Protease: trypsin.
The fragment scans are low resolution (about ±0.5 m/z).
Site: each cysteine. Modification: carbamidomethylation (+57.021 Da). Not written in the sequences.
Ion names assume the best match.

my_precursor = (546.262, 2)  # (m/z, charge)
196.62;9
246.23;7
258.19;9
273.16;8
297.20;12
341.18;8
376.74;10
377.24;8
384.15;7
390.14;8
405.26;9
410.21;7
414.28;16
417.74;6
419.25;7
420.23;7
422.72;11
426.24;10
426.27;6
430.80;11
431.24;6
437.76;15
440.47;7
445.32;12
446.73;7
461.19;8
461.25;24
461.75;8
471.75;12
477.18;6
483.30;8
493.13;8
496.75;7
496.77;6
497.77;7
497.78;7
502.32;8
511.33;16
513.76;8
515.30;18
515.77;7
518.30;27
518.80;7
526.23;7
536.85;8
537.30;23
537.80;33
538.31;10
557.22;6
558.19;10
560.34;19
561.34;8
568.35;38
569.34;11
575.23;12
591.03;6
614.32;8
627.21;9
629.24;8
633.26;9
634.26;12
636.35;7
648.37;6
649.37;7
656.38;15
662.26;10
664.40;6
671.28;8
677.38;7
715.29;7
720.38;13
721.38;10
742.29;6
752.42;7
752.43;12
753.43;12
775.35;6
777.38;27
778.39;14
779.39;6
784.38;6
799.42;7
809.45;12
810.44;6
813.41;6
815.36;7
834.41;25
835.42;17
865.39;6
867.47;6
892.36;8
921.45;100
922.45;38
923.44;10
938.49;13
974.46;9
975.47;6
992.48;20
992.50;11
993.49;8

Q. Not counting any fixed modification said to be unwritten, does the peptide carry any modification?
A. No, none.

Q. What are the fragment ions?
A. 445.32 (y4), 560.34 (y5 +D), 720.38 (y6 +C), 777.38 (y7 +G), 834.41 (y8 +G), 417.74 (y8 2+), 921.45 (y9 +S), 461.25 (y9 2+), 992.48 (y10 +A), 496.77 (y10 2+), 258.19 (b3 +VAS), 974.46 (y10-H2O), 297.20 (b4-H2O), 629.24 (b7-H2O), 815.36 (b9-NH3), 537.30 (precursor-H2O 2+), 561.34 (y5 M+1), 778.39 (y7 M+1), 835.42 (y8 M+1), 922.45 (y9 M+1)

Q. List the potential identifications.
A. VASGGCDNALK, 99%

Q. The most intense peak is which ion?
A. The peak at m/z 921.45 comes from y9, that is, the last 9 residues (SGGCDNALK), charge 1+.